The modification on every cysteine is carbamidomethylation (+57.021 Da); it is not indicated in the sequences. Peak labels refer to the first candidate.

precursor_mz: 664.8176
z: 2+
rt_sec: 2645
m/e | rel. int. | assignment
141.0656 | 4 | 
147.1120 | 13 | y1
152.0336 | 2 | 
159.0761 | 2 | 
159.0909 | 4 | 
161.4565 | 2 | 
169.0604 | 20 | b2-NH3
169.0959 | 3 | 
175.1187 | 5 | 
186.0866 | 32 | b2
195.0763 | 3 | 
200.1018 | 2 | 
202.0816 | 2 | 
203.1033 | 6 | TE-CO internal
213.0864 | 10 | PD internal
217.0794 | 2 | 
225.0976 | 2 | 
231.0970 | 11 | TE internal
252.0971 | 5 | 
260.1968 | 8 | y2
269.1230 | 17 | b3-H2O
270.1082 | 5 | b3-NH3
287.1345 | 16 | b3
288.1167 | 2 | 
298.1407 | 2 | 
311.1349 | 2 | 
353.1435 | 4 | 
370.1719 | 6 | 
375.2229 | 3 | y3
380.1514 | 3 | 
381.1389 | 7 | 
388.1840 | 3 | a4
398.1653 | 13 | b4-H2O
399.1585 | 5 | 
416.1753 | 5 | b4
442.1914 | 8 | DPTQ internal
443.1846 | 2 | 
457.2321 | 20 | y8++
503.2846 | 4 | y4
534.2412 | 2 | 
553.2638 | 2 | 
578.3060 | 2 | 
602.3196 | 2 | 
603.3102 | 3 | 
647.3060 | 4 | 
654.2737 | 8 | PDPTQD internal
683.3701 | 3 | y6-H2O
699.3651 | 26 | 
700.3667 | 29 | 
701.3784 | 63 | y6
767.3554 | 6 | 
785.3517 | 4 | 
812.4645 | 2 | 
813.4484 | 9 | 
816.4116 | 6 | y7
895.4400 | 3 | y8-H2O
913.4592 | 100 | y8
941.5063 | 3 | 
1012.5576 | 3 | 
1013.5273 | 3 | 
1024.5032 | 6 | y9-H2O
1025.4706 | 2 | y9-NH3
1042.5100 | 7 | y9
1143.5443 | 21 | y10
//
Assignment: GQTEPDPTQDIK, probability 0.99
PTMs: none
Formula: C55H89N15O23
Monoisotopic mass: 1327.6256 Da
Precursor error: -3.7 ppm
Matched intensity: 70%
Bond coverage: 9 of 11
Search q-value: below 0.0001
Stretches of unproven order: G1-Q2, P7-T8

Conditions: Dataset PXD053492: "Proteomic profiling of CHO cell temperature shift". Species of origin: Cricetulus griseus. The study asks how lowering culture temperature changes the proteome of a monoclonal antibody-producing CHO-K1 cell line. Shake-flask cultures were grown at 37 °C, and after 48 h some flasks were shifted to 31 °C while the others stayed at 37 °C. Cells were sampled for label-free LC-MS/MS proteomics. Sample conditions: strain: CHO-K1 (monoclonal antibody producing); material: cells; medium: SFM-II; treatment: temperature shift to 31 °C. Proteins were subjected to digestion with trypsin. Setup: Orbitrap Eclipse, HCD.